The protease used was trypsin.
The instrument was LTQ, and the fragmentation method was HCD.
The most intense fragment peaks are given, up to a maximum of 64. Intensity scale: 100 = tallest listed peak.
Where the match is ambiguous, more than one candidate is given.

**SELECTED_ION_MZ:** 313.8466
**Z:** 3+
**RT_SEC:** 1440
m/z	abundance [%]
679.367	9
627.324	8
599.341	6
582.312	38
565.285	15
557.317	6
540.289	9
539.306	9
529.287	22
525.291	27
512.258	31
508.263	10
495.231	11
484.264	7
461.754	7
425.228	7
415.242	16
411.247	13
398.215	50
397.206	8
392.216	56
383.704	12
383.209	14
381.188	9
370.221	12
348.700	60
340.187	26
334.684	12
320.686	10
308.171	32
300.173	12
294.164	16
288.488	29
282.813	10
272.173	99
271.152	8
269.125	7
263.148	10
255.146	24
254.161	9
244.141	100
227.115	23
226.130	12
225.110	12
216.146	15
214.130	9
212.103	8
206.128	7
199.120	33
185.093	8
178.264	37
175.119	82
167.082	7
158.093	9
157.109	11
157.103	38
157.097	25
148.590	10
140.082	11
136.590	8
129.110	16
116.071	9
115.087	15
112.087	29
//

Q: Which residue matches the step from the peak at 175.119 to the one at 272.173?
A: Observed difference: 97.054. Matching residue: proline (P). Residue mass: 97.053.

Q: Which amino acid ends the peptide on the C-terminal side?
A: Arginine, i.e. R.

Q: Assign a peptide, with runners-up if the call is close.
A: RSPGNRPR (0.99)

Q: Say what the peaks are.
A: 175.119 = y1, 272.173 = y2, 136.590 = y2++, 599.341 = y5, 300.173 = y5++, 348.700 = y6++, 392.216 = y7++, 244.141 = b2, 398.215 = b4, 512.258 = b5, 334.684 = b6++, 383.209 = b7++, 157.109 = y1-H2O, 158.093 = y1-NH3, 254.161 = y2-H2O, 255.146 = y2-NH3, 411.247 = y3-NH3, 206.128 = y3-NH3++, 525.291 = y4-NH3, 263.148 = y4-NH3++, 582.312 = y5-NH3, 679.367 = y6-NH3, 340.187 = y6-NH3++, 383.704 = y7-NH3++, 226.130 = b2-H2O, 227.115 = b2-NH3, 381.188 = b4-NH3, 495.231 = b5-NH3, 216.146 = a2, 370.221 = a4, 484.264 = a5, 308.171 = prec-NH3+++, 157.097 = int(SP-CO), 167.082 = int(SP-H2O), 185.093 = int(SP), 269.125 = int(PGN), 271.152 = int(NR), 425.228 = int(PGNR), 112.087 = immonium R-NH3

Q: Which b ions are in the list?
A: b2, b4, b5, b6 and b7.